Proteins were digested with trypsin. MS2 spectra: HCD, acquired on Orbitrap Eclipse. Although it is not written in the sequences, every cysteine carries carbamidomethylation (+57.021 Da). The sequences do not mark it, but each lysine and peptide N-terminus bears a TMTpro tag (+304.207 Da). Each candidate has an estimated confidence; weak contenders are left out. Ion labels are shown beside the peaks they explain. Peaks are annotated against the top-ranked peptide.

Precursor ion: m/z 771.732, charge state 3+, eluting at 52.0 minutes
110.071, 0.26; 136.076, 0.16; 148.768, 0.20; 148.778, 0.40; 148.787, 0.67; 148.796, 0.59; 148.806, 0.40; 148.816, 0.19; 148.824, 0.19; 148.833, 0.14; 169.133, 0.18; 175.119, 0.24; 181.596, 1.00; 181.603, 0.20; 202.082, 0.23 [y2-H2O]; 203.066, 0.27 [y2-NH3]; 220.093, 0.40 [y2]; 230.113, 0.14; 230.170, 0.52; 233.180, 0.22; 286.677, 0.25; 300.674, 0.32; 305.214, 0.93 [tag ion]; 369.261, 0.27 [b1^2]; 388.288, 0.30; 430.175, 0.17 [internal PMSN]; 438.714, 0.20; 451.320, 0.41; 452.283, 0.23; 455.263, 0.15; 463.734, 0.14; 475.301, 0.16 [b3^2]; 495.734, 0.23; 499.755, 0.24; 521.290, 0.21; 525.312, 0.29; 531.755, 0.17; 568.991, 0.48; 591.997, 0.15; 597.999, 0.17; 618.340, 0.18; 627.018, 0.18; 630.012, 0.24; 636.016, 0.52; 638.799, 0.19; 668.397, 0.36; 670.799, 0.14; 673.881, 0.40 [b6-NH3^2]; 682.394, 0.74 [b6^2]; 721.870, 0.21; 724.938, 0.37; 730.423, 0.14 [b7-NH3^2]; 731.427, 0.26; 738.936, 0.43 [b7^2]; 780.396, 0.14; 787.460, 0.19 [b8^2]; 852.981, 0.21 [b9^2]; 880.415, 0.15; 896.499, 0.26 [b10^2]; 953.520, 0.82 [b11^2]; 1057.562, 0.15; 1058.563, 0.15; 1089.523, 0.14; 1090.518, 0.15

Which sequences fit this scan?
KPDREEIPMSNMGSN
Certainty: near certain

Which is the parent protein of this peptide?
Catenin delta-1 (Ctnnd1, P30999), residues 882 to 896.

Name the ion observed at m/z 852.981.
m/z 852.981 is b9^2: the first 9 residues (KPDREEIPM), charge 2+.

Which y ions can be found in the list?
y2.

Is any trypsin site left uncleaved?
1; cleavage was missed after R4.